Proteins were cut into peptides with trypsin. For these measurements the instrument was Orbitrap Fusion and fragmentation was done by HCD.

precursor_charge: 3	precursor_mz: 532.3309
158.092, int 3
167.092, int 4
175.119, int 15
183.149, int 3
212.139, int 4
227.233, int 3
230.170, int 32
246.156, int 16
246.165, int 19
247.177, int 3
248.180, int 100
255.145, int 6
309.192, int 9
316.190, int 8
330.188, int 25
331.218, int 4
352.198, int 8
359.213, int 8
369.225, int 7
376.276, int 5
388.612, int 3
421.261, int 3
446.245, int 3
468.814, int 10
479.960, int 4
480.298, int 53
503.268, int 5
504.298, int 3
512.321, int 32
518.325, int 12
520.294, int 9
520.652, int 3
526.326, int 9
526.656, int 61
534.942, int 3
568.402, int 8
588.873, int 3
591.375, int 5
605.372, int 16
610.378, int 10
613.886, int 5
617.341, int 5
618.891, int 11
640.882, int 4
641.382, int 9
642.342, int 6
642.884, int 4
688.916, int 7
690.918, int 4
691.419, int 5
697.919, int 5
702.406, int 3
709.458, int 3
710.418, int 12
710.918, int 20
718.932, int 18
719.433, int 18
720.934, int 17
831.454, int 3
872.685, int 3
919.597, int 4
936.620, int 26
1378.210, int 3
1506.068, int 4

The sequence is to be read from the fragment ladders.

The uncharged mass of the precursor at m/z 532.3309 (3+) is 1593.971 Da.

y ions: C-terminus first, starting mass water plus a proton (19.018):
y1 175.119: +156.101 = R
y3 369.225: +194.106 = a gap consistent with P + P
y ion 936.620: +567.395 = an unresolved gap
Beyond the last y ion, up to the whole peptide (MH+): 658.36 = an unresolved gap

b-ion series, N-terminus onward, starting at 1.007 (a proton):
b1 359.213: +358.206 = E with the terminal +229.16
b2 446.245: +87.032 = S
b3 503.268: +57.023 = G

Between the cleavages of b 503.268 and y 936.620, by the precursor mass: 156.10 = R

What the steps support is (+229.16)-ESGR<567.395><194.106>R; they leave the rest open.

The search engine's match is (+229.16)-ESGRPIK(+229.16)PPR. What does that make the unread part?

567.395: PIK(+229.16), 567.395 by calculation
194.106: PP, 194.106 by calculation
Peptide mass: 1593.972 Da (calculated).

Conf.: 98%
Interpreted peaks: parent-NH3+++ at 526.66, tag ion at 230.17, y6 at 936.62, b4++ at 330.19, b7-NH3++ at 605.37, y1 at 175.12, y9++ at 618.89, y6++ at 468.81, y9-NH3++ at 610.38, parent-H2O+++ at 526.33, int PIK(+229.16) at 568.40, y3-NH3 at 352.20, b1 at 359.21, y3 at 369.23, b4-NH3 at 642.34, y2-NH3 at 255.15, b3 at 503.27, b7++ at 613.89, a1 at 331.22, y6-NH3 at 919.60, b2 at 446.25, y4-NH3 at 709.46, y1-NH3 at 158.09